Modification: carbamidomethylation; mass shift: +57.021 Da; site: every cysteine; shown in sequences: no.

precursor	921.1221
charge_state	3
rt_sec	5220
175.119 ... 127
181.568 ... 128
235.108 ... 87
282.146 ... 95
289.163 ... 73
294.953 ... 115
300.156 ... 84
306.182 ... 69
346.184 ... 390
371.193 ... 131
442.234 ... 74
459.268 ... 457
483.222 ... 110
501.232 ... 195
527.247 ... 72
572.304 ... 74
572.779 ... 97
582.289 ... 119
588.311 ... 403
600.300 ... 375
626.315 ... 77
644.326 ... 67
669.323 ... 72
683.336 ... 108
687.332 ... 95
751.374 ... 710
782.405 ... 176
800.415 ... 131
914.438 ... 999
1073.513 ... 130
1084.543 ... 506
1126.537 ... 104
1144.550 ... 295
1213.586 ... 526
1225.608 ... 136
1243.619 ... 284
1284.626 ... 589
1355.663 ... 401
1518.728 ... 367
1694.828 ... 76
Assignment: SGADK[+42.0106]VSIGTDAVYAAEK[+42.0106]YYELGNR
How sure: good, 85%
Elemental formula: C121H185N31O43
Mass error: +7.3 ppm
Source protein: Imidazole glycerol phosphate synthase hisHF (HIS7, P33734)
Organism: Saccharomyces cerevisiae
Neutral mass: 2760.344 Da
Assignments:
mz,ion
175.119,y1
289.163,y2
346.184,y3
459.268,y4
588.311,y5
751.374,y6
914.438,y7
1084.543,y8
1213.586,y9
1284.626,y10
1355.663,y11
1518.728,y12
501.232,b5
600.300,b6
687.332,b7
800.415,b8
1073.513,b11
1144.550,b12
572.779,b12^2+
1243.619,b13
483.222,b5-H2O
582.289,b6-H2O
669.323,b7-H2O
782.405,b8-H2O
1126.537,b12-H2O
1225.608,b13-H2O
572.304,a6
235.108,int. YA
282.146,int. EK[+42.0106]-H2O
300.156,int. EK[+42.0106]
371.193,int. AEK[+42.0106]
442.234,int. AAEK[+42.0106]

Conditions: The sample was obtained from Saccharomyces cerevisiae. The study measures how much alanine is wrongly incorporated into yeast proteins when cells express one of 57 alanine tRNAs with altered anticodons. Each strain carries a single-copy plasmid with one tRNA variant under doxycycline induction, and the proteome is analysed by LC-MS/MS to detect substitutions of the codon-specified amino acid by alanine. Sample conditions: material: cells; medium: medium lacking leucine and uracil. Enzyme: trypsin. Instrument: Orbitrap Eclipse (fragmentation by HCD).